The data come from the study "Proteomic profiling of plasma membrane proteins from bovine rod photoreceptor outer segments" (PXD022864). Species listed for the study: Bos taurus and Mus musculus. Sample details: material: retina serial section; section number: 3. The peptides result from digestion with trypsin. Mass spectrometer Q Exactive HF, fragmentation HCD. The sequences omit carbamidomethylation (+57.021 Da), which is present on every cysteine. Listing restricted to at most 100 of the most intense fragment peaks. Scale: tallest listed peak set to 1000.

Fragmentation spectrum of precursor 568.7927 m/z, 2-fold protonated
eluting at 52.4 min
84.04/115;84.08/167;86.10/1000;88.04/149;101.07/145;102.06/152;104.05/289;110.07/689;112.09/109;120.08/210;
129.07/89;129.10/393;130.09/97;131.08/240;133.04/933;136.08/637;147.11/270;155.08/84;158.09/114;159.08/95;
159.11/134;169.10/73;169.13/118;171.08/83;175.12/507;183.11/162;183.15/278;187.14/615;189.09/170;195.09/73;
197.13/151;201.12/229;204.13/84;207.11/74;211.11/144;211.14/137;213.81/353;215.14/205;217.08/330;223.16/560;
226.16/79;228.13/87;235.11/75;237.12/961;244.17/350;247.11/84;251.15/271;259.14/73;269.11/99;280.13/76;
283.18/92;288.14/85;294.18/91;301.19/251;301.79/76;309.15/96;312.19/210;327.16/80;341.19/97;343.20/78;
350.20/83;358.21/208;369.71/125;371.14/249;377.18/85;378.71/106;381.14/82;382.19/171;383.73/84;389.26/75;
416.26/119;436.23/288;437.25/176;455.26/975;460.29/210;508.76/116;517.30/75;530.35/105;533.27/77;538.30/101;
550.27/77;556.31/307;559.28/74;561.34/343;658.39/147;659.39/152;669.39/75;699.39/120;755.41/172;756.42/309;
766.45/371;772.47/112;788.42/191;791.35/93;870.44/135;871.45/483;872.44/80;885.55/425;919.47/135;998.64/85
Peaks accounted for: [(147.11, "y(1) +K"), (204.13, "y(2) +G"), (301.19, "y(3) +P"), (358.21, "y(4) +G"), (455.26, "y(5) +P"), (228.13, "y(5)^2"), (556.31, "y(6) +T"), (669.39, "y(7) +L"), (766.45, "y(8) +P"), (383.73, "y(8)^2"), (211.11, "b(2) +[Gln->pyro-Glu]-QV"), (371.14, "b(3) +C"), (129.10, "y(1)-H2O"), (130.09, "y(1)-NH3"), (283.18, "y(3)-H2O"), (538.30, "y(6)-H2O"), (84.04, "a(1)"), (183.11, "a(2)"), (294.18, "int. PLT-H2O"), (309.15, "int. PGPG"), (312.19, "int. PLT"), (84.08, "imm. K-NH3"), (86.10, "imm. L/I"), (101.07, "imm. Q"), (133.04, "imm. C(cam)")]
Call: [Gln->pyro-Glu]-QVCPLTPGPGK (very high)
PTMs: cyclisation to pyroglutamate on the N-terminus; Chemical formula: C50H81N13O15S; Backbone bonds with an ion: 9 of 10; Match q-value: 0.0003; Observed mass: 1135.571 Da; Order not fixed by the main ion series: Q1-V2